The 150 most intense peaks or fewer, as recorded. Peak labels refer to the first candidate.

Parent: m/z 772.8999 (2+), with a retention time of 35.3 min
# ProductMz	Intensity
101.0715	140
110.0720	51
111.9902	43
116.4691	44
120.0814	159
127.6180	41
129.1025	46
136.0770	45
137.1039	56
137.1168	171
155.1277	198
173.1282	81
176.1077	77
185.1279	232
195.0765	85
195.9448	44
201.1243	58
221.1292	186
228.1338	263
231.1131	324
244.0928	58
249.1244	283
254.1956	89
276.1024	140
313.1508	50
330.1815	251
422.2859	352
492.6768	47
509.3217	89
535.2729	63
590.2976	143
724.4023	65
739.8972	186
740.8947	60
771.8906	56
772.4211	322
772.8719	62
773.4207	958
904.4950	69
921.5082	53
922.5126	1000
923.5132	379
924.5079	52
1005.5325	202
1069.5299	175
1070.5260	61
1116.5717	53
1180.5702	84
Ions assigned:
y1 155.1277
y2 254.1956
y4 422.2859
y5 509.3217
y7 724.4023
y9 922.5126
y10 1069.5299
y10^2 535.2729
b2 249.1244
y1-H2O 137.1168
y9-H2O 904.4950
y11-NH3 1180.5702
y11-H2O^2 590.2976
b2-H2O 231.1131
b3-H2O 330.1815
a2 221.1292
prec-CH4SO^2 740.8947
int(TV-CO) 173.1282
int(TV) 201.1243
int(VQ) 228.1338
int(QM[Oxidation]) 276.1024
int(QSP) 313.1508
imm. Q 101.0715
imm. F 120.0814
y9 M+1 923.5132
y10 M+1 1070.5260
Putative peptide: FTVQM[Oxidation]PTSQSPAVK[Label:13C(6)15N(2)] 99%
PTMs: oxidation on M5 and a heavy SILAC label on K14
Elemental formula: C61[13C]6H109N15[15N]2O22S
Theoretical neutral mass: 1543.7796 Da
Bonds covered: 8 of 13
From protein: Transcription initiation factor TFIID subunit 9 (TAF9, Q16594)
Residues: 187-200
Residues whose order the peaks leave open: F1-T2, V3-Q4, P6-T7, S8-Q9, P11-A12

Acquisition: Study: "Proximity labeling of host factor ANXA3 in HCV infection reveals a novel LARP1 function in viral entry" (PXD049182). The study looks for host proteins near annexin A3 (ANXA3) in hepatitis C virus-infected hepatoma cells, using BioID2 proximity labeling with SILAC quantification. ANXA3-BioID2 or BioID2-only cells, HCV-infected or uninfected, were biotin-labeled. Sample details: organism: Homo sapiens; hepatitis C virus; strain: Huh7.5; material: cell lysate streptavidin pull-down; extract: biotinylated proteins, streptavidin enrichment, in-gel trypsin digest. The proteins were cleaved with trypsin. Instrument: Q Exactive; fragmentation: HCD.